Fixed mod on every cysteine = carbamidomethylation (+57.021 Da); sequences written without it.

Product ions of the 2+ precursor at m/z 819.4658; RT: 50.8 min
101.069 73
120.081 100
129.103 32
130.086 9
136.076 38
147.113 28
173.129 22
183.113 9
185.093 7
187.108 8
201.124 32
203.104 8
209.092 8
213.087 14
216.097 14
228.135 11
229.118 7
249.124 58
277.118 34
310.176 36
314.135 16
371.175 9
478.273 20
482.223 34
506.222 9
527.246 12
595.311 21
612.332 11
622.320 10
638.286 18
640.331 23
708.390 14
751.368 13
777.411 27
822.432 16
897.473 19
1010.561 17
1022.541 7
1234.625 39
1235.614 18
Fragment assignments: y1 +K (147.113) | y9 (897.473) | y10 +L (1010.561) | b2 +IS (201.124) | y1-18 (129.103) | y1-17 (130.086) | y8-18 (822.432) | b2-18 (183.113) | a2 (173.129)
Best hit: ISVTNLLGGHSGIEIK (90%)
Elemental formula: C72H124N20O23 | Theoretical neutral mass: 1636.9148 Da | Precursor error: +1.4 ppm | Share of listed intensity explained: 20% | Backbone bonds with an ion: 4 of 15 | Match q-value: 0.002 | Measured neutral mass: 1636.917 Da

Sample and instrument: Experimental condition: organism: Treponema pedis; material: cell pellet. The proteins underwent trypsin digestion. Spectrometer: Q Exactive.